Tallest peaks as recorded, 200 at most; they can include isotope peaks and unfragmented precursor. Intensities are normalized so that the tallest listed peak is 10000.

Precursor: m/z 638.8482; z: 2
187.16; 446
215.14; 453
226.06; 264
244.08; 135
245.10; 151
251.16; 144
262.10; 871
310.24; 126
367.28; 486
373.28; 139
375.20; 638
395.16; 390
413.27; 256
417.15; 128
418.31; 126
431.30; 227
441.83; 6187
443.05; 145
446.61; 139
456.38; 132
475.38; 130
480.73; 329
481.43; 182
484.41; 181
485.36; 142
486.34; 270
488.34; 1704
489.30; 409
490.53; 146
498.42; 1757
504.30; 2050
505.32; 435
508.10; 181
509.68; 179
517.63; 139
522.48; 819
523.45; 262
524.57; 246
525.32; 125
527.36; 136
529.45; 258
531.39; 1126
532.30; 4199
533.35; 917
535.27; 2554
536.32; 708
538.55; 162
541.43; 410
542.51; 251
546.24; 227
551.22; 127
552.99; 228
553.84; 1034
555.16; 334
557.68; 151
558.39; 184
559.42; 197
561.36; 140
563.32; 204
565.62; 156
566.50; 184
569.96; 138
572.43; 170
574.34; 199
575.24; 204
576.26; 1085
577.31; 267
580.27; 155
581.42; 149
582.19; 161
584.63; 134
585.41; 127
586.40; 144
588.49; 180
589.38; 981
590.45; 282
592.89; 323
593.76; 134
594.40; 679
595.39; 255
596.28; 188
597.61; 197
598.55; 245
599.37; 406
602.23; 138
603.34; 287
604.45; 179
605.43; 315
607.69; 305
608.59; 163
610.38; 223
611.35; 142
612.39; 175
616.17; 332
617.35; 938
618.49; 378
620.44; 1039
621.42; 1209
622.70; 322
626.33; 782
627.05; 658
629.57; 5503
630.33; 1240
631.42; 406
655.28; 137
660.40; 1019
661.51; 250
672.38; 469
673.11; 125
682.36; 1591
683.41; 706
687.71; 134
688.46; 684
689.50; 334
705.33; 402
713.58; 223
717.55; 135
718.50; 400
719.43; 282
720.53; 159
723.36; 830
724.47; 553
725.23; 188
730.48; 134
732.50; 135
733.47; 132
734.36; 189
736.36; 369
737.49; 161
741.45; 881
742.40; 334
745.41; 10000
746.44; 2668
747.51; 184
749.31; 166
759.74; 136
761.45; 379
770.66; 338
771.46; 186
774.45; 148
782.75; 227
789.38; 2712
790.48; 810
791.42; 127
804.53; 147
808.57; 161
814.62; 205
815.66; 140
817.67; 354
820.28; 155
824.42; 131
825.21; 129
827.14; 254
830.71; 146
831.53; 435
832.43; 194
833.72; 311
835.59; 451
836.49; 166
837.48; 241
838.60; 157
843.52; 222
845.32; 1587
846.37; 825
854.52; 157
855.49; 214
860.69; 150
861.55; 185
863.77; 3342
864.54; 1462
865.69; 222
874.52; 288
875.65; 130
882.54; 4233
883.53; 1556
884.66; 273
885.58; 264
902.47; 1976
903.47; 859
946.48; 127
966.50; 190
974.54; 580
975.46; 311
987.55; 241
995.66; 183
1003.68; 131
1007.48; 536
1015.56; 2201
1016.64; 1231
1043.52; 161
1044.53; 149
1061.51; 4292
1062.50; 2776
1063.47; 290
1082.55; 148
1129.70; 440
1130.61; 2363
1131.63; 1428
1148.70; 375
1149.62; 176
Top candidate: [-17.0265]-QGIIHGAELLDK (prob. 0.99)
Mods: cyclisation to pyroglutamate on the N-terminus | Molecular formula: C57H93N15O18 | Bond coverage: 9 of 11 | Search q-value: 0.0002 | Measured neutral mass: 1275.682 Da | Residues the ladder does not order: Q1-I3
Fragment ions: y7 (745.41) | y8 2+ (441.83) | precursor-H2O 2+ (629.57) | y8 (882.54) | b5 (532.30) | b8 (789.38) | y7 13C (746.44) | b11 (1130.61) | b10 (1015.56) | a5 (504.30) | b9 (902.47) | y9 2+ (498.42) | y4 (488.34) | y8 13C (883.53) | b11 13C (1131.63) | b10 13C (1016.64) | b7 (660.40) | b6 (589.38) | y5 (617.35) | b5 13C (533.35) | y2 (262.10) | b9 13C (903.47) | b8 13C (790.48) | y6 (688.46) | y3 (375.20) | a4 (367.28) | y4 13C (489.30) | y5-H2O (599.37) | a8 (761.45) | y5 13C (618.49) | y6 13C (689.50) | a9 (874.52) | b6 13C (590.45) | b7 13C (661.51)

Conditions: Conditions of this sample: run type: fraction series; organism: Methanosaeta and Candidatus Velamenicoccus archaeovorus (enrichment culture); material: cells; medium: methanogenic medium with limonene as carbon source; extract: 10 000 S pellet (10kS cells); fraction: gel slice 02. Protein digestion was performed with trypsin. Data were collected with CID fragmentation on LTQ Orbitrap Velos. MS2 resolution: low (0.5 m/z tolerance).